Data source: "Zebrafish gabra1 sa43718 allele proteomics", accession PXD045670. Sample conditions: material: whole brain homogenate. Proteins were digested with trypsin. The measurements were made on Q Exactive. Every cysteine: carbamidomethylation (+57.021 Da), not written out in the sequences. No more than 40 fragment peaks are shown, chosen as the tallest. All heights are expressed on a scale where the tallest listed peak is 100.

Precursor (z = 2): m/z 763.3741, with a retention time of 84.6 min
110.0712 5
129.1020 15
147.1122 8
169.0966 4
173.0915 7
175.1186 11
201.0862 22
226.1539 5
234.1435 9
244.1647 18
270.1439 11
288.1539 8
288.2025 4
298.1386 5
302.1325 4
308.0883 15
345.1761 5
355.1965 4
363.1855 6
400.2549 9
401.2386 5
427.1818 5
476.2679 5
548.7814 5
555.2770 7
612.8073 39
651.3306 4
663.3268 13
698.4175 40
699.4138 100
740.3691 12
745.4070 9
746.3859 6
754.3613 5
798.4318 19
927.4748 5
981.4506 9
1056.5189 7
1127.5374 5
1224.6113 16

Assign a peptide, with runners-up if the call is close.
AETPAEEPKAEEPK 0.99

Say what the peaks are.
147.11 = y1 +K, 244.16 = y2 +P, 798.43 = y7, 927.47 = y8 +E, 1056.52 = y9 +E, 1224.61 = y11 +PA, 612.81 = y11^2, 663.33 = y12^2 +T, 201.09 = b2 +AE, 302.13 = b3 +T, 129.10 = y1-H2O, 226.15 = y2-H2O, 355.20 = y3-H2O, 555.28 = y5-H2O, 173.09 = a2, 754.36 = precursor-H2O^2, 270.14 = internal TPA, 298.14 = internal PAE, 427.18 = internal PAEE

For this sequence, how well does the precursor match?
Expected m/z 763.3727; deviation +1.9 ppm.

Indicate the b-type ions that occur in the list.
b2 and b3.

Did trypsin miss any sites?
The count is 1, after K9.

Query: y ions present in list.
y1, y2, y7, y8, y9, y11 and y12.